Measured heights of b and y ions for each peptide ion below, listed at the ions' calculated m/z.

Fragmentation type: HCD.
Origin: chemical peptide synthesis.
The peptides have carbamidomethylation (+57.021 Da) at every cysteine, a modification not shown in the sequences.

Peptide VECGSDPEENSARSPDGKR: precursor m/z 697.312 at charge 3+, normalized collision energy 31
175.12(0.070) (y(1))
229.12(0.186) (b(2))
360.24(0.134) (y(3))
389.15(0.062) (b(3))
544.28(0.043) (y(10)++)
572.32(0.011) (y(5))
608.81(0.041) (y(11)++)
648.23(0.018) (b(6))
673.33(0.030) (y(12)++)
721.85(1.000) (y(13)++)
779.37(0.131) (y(14)++)
822.88(0.130) (y(15)++)
851.39(0.417) (y(16)++)
931.41(0.582) (y(17)++)
995.93(0.081) (y(18)++)

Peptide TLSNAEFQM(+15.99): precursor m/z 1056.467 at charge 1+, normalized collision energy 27
166.05(0.174) (y(1))
215.14(0.086) (b(2))
294.11(0.701) (y(2))
302.17(0.038) (b(3))
416.21(0.054) (b(4))
441.18(1.000) (y(3))
487.25(0.303) (b(5))
570.22(0.167) (y(4))
616.29(0.349) (b(6))
641.26(0.196) (y(5))
755.30(0.093) (y(6))
763.36(0.265) (b(7))
842.33(0.152) (y(7))
891.42(0.161) (b(8))

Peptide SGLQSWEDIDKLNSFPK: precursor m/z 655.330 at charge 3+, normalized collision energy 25
145.06(0.055) (b(2))
147.11(0.009) (y(1))
244.17(0.133) (y(2))
258.14(0.253) (b(3))
296.66(0.002) (y(5)++)
353.20(0.002) (y(6)++)
386.20(0.110) (b(4))
391.23(0.012) (y(3))
417.25(0.023) (y(7)++)
473.24(0.035) (b(5))
474.76(0.025) (y(8)++)
478.27(0.015) (y(4))
531.30(0.040) (y(9)++)
588.82(0.073) (y(10)++)
592.31(0.034) (y(5))
630.30(0.001) (b(11)++)
653.34(0.142) (y(11)++)
659.31(0.008) (b(6))
686.84(0.001) (b(12)++)
705.39(0.027) (y(6))
743.86(0.002) (b(13)++)
746.38(0.260) (y(12)++)
787.38(0.004) (b(14)++)
788.36(0.006) (b(7))
789.89(1.000) (y(13)++)
833.49(0.026) (y(7))
853.92(0.532) (y(14)++)
903.38(0.007) (b(8))
910.46(0.074) (y(15)++)
938.98(0.040) (y(16)++)
948.51(0.024) (y(8))
1016.47(0.003) (b(9))
1061.60(0.009) (y(9))
1131.50(0.004) (b(10))
1176.63(0.014) (y(10))
1305.67(0.013) (y(11))
1491.75(0.003) (y(12))
1578.78(0.001) (y(13))

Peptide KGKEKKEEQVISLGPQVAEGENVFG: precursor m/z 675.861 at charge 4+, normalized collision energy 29
186.12(0.099) (b(2))
223.11(1.000) (y(2))
322.18(0.039) (y(3))
433.25(0.062) (b(11)+++)
518.97(0.098) (b(14)+++)
543.30(0.047) (b(9)++)
551.32(0.043) (b(15)+++)
592.84(0.179) (b(10)++)
594.00(0.446) (b(16)+++)
627.03(0.310) (b(17)+++)
649.38(0.351) (b(11)++)
650.71(0.225) (b(18)+++)
692.89(0.183) (b(12)++)
693.72(0.115) (b(19)+++)
712.73(0.110) (b(20)+++)
749.44(0.385) (b(13)++)
755.74(0.140) (b(21)+++)
777.95(0.790) (b(14)++)
793.76(0.197) (b(22)+++)
826.47(0.055) (b(15)++)
826.78(0.196) (b(23)+++)
890.50(0.792) (b(16)++)
940.04(0.350) (b(17)++)
975.55(0.274) (b(18)++)
1040.08(0.190) (b(19)++)
1068.59(0.135) (b(20)++)
1133.11(0.064) (b(21)++)
1190.13(0.149) (b(22)++)

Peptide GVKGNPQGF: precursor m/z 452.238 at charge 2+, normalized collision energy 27
157.10(0.111) (b(2))
166.09(0.668) (y(1))
223.11(0.886) (y(2))
277.16(0.237) (b(6)++)
285.19(0.019) (b(3))
341.19(0.137) (b(7)++)
342.21(0.045) (b(4))
351.17(0.036) (y(3))
369.70(0.193) (b(8)++)
448.22(0.396) (y(4))
456.26(1.000) (b(5))
553.31(0.091) (b(6))
681.37(0.709) (b(7))
738.39(0.247) (b(8))
747.38(0.301) (y(7))

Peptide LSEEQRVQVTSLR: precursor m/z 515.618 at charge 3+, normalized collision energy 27
175.12(0.055) (y(1))
201.12(0.110) (b(2))
238.65(0.008) (y(4)++)
372.19(0.021) (b(6)++)
375.24(0.014) (y(3))
459.21(0.012) (b(4))
476.28(0.053) (y(4))
479.79(0.043) (y(8)++)
485.75(0.011) (b(8)++)
543.82(0.142) (y(9)++)
575.35(0.049) (y(5))
608.34(0.232) (y(10)++)
672.87(0.646) (y(11)++)
703.41(0.031) (y(6))
716.38(1.000) (y(12)++)

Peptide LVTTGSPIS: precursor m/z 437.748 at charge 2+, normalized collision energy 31
106.05(1.000) (y(1))
213.16(0.342) (b(2))
219.13(0.091) (y(2))
316.19(0.222) (y(3))
472.28(0.097) (b(5))
559.31(0.543) (b(6))
656.36(0.042) (b(7))

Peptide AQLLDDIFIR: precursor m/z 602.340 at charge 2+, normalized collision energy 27
175.12(0.046) (y(1))
200.10(0.910) (b(2))
288.20(0.041) (y(2))
313.19(0.386) (b(3))
426.27(0.044) (b(4))
435.27(0.106) (y(3))
446.25(0.012) (y(7)++)
502.79(0.043) (y(8)++)
541.30(0.012) (b(5))
548.36(0.103) (y(4))
566.82(0.026) (y(9)++)
656.33(0.013) (b(6))
663.38(0.142) (y(5))
769.41(0.009) (b(7))
778.41(0.598) (y(6))
891.49(0.708) (y(7))
916.48(0.005) (b(8))
1004.58(1.000) (y(8))